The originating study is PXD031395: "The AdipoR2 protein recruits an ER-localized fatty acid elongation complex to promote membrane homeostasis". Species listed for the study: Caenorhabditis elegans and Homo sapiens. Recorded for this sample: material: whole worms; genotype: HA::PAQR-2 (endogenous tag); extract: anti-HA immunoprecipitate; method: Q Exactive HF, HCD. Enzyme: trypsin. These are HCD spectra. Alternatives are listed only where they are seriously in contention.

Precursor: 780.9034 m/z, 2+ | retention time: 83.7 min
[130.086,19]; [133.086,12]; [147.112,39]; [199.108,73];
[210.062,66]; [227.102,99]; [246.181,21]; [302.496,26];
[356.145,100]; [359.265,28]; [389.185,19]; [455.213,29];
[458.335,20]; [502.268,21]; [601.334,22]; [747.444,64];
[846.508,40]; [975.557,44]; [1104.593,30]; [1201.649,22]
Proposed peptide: [-17.0265]-QFTPEEVSAMVLVK [secure, 99%]
Theoretical neutral mass: 1559.7905 Da; Precursor error: +1.1 ppm; Source protein: Heat shock 70 kDa protein C (hsp-3, P27420); Protein positions: 144-157; Organism: Caenorhabditis elegans
Explained peaks: 130.086 -> y1-NH3, 147.112 -> y1, 199.108 -> internal-TP, 227.102 -> internal-PE, 246.181 -> y2, 356.145 -> internal-PEE, 359.265 -> y3, 389.185 -> internal-VSAM, 455.213 -> internal-PEEV, 458.335 -> y4, 601.334 -> y11^2+, 747.444 -> y7, 846.508 -> y8, 975.557 -> y9, 1104.593 -> y10, 1201.649 -> y11